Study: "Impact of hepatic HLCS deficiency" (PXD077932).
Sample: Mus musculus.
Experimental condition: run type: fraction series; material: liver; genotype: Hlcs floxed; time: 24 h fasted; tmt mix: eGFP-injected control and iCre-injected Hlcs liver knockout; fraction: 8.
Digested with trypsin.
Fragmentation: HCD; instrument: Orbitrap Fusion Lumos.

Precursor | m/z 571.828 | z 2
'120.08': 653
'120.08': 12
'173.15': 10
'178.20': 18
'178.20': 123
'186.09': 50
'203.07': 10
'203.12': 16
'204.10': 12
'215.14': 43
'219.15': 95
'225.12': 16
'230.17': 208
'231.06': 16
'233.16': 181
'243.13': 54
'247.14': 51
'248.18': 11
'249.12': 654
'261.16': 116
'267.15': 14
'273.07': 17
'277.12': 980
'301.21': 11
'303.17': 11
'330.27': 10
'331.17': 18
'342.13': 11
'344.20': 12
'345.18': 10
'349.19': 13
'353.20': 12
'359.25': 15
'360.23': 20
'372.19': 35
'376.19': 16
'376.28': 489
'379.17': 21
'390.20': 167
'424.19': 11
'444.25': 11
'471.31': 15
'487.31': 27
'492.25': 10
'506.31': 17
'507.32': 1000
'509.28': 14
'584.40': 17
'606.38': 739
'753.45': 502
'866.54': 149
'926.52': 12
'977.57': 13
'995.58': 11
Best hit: FELFVMK(tmt)
Probability: 99%
Molecular formula: C53[13C]4H88N9[15N]O12S
Calculated monoisotopic mass: 1141.6408 Da
Bonds covered: 6 of 6
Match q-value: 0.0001
Source protein: Lysine--tRNA ligase (Kars1, Q99MN1)
Organism: Mus musculus
Measured neutral mass: 1141.641 Da
Order taken from the database: none
Peak labels:
120.08	F immonium
215.14	internal EL-CO
219.15	internal FV-CO
225.12	internal EL-H2O
230.17	intact tag
233.16	internal LF-CO
243.13	internal EL
247.14	internal FV
249.12	a2
261.16	internal LF
277.12	b2
359.25	y1-NH3
360.23	internal LFV
372.19	b3-H2O
376.28	y1
390.20	b3
507.32	y2
606.38	y3
753.45	y4
866.54	y5
977.57	y6-H2O
995.58	y6